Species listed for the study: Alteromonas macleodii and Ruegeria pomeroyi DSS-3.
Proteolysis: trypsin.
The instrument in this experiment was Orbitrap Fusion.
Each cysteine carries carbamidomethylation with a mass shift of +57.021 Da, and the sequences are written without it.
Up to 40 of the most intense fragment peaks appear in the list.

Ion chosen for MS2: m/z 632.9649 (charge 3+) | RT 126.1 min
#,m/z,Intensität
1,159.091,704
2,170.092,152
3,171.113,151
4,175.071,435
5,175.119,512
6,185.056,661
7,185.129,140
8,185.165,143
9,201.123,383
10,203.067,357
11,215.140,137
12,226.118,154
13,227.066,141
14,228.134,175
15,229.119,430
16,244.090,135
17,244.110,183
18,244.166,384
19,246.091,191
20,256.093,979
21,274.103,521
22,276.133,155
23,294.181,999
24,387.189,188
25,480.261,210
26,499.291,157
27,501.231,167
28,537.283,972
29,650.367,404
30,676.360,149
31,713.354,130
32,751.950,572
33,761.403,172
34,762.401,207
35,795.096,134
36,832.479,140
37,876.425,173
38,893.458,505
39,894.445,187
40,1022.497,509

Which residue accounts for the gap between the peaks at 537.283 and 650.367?
The gap equals 113.084 and corresponds to leucine or isoleucine (L/I), which has a residue mass of 113.084.

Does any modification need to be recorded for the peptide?
None.

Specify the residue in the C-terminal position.
K, that is, lysine.

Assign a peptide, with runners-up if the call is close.
#1 DSALNMGSVEDQLGWFK [almost certain]

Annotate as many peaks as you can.
294.18 y2; 480.26 y3; 537.28 y4; 650.37 y5; 893.46 y7; 1022.50 y8; 203.07 b2; 274.10 b3; 387.19 b4; 501.23 b5; 761.40 y6-NH3; 876.43 y7-NH3; 185.06 b2-H2O; 256.09 b3-H2O; 175.07 a2; 171.11 int. LG; 185.13 int. AL; 201.12 int. VE-CO; 228.13 int. LN; 229.12 int. VE; 244.11 int. GW; 246.09 int. NM; 159.09 imm W

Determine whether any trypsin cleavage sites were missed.
No, none.

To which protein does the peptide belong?
Sulfonate ABC transporter, periplasmic sulfonate-binding protein (SPO3620, Q5LME3, Ruegeria pomeroyi), residues 299 to 315.

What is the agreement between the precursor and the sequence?
Using the theoretical m/z of 632.9647, one obtains an error of +0.3 ppm.

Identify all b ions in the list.
b2, b3, b4 and b5.